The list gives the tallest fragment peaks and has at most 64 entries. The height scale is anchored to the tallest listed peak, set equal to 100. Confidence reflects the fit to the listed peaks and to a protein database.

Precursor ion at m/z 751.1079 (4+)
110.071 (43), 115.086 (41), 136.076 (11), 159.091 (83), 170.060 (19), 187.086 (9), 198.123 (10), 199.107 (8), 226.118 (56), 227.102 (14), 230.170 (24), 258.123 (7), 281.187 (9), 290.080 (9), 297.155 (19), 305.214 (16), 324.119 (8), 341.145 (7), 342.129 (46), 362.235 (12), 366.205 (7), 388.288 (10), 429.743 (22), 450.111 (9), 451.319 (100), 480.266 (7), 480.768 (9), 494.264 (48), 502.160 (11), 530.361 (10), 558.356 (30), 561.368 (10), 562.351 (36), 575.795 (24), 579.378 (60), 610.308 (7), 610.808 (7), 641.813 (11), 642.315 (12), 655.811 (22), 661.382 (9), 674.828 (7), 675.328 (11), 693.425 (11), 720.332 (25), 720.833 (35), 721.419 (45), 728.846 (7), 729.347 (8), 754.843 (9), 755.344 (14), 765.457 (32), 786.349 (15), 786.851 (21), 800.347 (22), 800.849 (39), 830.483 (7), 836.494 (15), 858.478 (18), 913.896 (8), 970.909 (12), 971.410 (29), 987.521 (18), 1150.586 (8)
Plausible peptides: {"(+304.21)-GPVYHEYC(+57.02)EC(+57.02)PEDPQAWQK(+304.21)": "99%"}
Modifications: a TMTpro tag on the N-terminus, carbamidomethylation on C8, carbamidomethylation on C10 and a TMTpro tag on K19
Elemental formula: C121[13C]14H195N29[15N]4O40S2
Calculated mass: 3000.4032 Da
Precursor error: -0.2 ppm
Bonds covered: 14 of 18
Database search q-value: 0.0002
Taxon: Homo sapiens
Fragment matches: 110.071 (immonium H); 136.076 (immonium Y); 159.091 (immonium W); 198.123 (internal PQ-CO); 199.107 (internal PE-CO); 226.118 (internal PQ); 227.102 (internal PE); 258.123 (internal AW); 290.080 (internal C(+57.02)E); 297.155 (internal PQA); 305.214 (tag ion); 324.119 (internal PED-H2O); 341.145 (internal DPQ); 342.129 (internal PED); 362.235 (b1); 429.743 (b5²⁺); 450.111 (internal C(+57.02)EC(+57.02)); 451.319 (y1); 494.264 (b6²⁺); 502.160 (internal C(+57.02)PED); 530.361 (a3); 558.356 (b3); 561.368 (y2-H2O); 562.351 (y2-NH3); 575.795 (b7²⁺); 579.378 (y2); 655.811 (b8²⁺); 693.425 (a4); 720.332 (b9²⁺); 720.833 (b9²⁺ iso1); 721.419 (b4); 765.457 (y3); 800.347 (b10²⁺); 800.849 (b10²⁺ iso1); 830.483 (a5); 836.494 (y4); 858.478 (b5); 970.909 (b13²⁺); 987.521 (b6); 1150.586 (b7)

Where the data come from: The sample was prepared from Homo sapiens. Cleavage enzyme: trypsin. Acquisition details: instrument Orbitrap Exploris 480, fragmentation HCD.